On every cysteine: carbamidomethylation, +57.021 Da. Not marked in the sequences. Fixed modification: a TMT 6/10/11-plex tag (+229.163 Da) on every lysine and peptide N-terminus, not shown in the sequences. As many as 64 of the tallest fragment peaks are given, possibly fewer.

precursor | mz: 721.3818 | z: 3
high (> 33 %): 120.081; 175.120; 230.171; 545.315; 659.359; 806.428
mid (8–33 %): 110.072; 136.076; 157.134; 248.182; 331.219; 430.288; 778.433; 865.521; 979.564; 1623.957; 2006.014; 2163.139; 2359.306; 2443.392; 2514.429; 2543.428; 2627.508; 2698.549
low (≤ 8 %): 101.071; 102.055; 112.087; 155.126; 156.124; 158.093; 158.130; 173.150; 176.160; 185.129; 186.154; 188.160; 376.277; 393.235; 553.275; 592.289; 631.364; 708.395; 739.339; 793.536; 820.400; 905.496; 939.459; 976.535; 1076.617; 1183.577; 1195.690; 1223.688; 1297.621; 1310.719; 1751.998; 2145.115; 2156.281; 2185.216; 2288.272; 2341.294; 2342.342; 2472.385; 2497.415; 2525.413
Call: YKDNPFSLGESFGSR
Chance of being right: 0.99
Calculated monoisotopic mass: 2161.1210 Da
Mass error: +1.2 ppm
Matched intensity: 40%
Taxon: Homo sapiens
Stretches of unproven order: K2-D3, G9-E10, S11-S14
Assignments:
- imm(E), 102.055
- imm(R-NH3), 112.087
- imm(F), 120.081
- imm(Y), 136.076
- y1-NH3+, 158.093
- y1+, 175.120
- tag ion, 230.171
- b1+, 393.235
- y5+, 553.275
- y11++, 592.289
- y7+, 739.339
- b3+, 865.521
- y9+, 939.459
- b4+, 979.564
- b5+, 1076.617
- y11+, 1183.577
- a6+, 1195.690
- b6+, 1223.688
- y12+, 1297.621
- b7+, 1310.719

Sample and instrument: The sample comes from Homo sapiens. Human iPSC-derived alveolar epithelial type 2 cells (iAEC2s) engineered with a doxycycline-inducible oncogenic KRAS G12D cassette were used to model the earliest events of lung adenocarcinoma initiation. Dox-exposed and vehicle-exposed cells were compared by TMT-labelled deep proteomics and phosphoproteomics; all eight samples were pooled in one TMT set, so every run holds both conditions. Recorded for this sample: strain: iPSC line with NKX2-1 GFP and SFTPC tdTomato reporters; material: iPSC-derived alveolar epithelial type 2 cells; genotype: doxycycline-inducible KRAS G12D in AAVS1; extract: whole proteome; tmt mix: doxycycline vs vehicle. Protease: trypsin. Analysis was carried out on Q Exactive HF-X. Peaks come from MaxQuant's processed lists, in which most multiply charged fragments are given as 1+.